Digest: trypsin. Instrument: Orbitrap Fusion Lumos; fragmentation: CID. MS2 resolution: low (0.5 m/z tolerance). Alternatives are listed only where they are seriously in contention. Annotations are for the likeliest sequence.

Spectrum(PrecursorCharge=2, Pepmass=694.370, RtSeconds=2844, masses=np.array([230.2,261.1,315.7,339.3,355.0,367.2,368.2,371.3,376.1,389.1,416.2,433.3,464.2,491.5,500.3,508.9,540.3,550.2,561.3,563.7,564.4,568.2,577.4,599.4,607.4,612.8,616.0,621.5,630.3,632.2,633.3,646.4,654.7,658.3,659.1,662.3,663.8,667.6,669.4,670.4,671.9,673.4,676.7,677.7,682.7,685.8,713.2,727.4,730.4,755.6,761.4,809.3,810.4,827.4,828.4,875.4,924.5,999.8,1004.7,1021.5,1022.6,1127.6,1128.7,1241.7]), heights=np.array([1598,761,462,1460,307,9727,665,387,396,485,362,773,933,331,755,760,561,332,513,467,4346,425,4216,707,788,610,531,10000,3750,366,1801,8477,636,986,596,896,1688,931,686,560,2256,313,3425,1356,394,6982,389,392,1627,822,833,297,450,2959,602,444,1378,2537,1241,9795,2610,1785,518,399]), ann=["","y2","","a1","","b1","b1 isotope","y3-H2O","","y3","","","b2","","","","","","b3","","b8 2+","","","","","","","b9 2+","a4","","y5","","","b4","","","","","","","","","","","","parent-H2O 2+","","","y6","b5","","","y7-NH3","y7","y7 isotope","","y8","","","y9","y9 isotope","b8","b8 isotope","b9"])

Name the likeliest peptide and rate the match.
[TMT6plex]-HPPPPPFQNQ [0.99]

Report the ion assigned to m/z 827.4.
It is y7 at m/z 827.4: the last 7 residues (PPPFQNQ), charge 1+.